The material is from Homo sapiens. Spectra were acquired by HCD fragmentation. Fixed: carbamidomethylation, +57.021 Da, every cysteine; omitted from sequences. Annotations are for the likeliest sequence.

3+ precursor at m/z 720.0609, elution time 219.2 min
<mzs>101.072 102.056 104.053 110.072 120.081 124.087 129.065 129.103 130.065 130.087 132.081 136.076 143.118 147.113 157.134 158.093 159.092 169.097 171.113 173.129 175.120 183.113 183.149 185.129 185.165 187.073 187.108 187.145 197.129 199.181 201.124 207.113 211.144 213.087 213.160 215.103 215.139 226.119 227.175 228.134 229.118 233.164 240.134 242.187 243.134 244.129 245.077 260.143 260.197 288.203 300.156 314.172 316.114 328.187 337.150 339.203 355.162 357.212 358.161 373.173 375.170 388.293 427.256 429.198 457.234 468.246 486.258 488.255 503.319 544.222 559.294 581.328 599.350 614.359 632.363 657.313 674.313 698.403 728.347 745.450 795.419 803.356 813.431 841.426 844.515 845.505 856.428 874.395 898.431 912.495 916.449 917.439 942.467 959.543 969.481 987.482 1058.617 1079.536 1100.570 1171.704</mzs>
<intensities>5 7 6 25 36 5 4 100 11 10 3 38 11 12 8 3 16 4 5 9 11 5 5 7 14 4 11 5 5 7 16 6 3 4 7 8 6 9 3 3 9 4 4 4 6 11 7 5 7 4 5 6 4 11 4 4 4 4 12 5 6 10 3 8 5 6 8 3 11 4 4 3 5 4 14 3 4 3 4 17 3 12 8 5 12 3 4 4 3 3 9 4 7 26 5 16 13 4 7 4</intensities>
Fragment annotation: 129.103 y1-H2O, 959.543 y8, 745.450 y6, 987.482 b9, 632.363 y5, 1058.617 y9, 147.113 y1, 358.161 int DEL, 844.515 y7, 803.356 b7, 503.319 y4, 328.187 int LVD, 388.293 y3, 130.087 y1-NH3, 916.449 b8, 429.198 int LADE, 486.258 int IEDK, 102.056 imm(E), 260.197 y2, 1100.570 b10, 104.053 imm(M), 375.170 b3, 314.172 int ELA, 300.156 int DLA, 457.234 int DVIE, 373.173 int EDK, 969.481 b9-H2O, 260.143 b2, 614.359 y5-H2O, 1171.704 y10, 316.114 int ADE, 355.162 int EDK-H2O, 674.313 b6, 559.294 b5, 357.212 int KDL, 242.187 y2-H2O, 427.256 int ELAL, 898.431 b8-H2O, 488.255 b4
ID: MKDLADELALVDVIEDKLK 0.99
Modifications: none
Formula: C95H164N22O32S
Calculated mass: 2157.1603 Da
Precursor error: +0.3 ppm
Matched intensity: 47%
Protein match: L-lactate dehydrogenase A chain (LDHA, P00338)
Organism: Homo sapiens
Residues whose order the peaks leave open: M1-K2